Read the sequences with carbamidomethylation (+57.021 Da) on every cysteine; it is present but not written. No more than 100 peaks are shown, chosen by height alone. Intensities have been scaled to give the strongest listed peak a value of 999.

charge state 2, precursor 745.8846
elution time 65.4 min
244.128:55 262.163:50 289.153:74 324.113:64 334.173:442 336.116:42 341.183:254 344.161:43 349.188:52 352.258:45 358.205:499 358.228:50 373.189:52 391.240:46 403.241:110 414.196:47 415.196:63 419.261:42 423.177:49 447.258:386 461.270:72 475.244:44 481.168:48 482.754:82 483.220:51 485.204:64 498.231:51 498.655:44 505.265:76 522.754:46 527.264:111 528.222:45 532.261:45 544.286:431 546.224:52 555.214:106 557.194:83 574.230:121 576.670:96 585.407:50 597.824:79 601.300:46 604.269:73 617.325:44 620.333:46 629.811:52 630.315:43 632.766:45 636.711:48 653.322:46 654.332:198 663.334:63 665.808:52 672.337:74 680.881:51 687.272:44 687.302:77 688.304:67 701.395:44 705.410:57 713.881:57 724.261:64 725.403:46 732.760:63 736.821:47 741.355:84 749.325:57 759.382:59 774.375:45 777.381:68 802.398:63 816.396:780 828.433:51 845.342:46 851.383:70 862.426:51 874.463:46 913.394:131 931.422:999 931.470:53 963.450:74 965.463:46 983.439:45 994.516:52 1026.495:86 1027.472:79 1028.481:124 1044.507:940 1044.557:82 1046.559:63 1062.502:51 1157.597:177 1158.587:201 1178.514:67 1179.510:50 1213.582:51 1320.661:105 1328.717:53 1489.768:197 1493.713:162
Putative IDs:
* AVYLLDGSQWPNK (prob. 0.99)
Mods: none | Formula: C69H103N17O20 | Mass error: -1.3 ppm | Bond coverage: 9 of 12 | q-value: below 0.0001 | Residues whose order the peaks leave open: A1-V2, P11-K13
Ions assigned:
y3	358.205
y4	544.286
y5	672.337
y6	759.382
y7	816.396
y8	931.422
y9	1044.507
y9 2+	522.754
y10	1157.597
y11	1320.661
b3	334.173
b4	447.258
y2-NH3	244.128
y3-NH3	341.183
y4-NH3	527.264
y6-H2O	741.355
y8-H2O	913.394
y9-H2O	1026.495
y9-NH3	1027.472
b11-NH3	1213.582
a4	419.261
int(YLLD)	505.265

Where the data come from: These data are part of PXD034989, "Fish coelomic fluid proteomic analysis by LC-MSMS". Protein cleavage by trypsin. The instrument used was timsTOF Pro.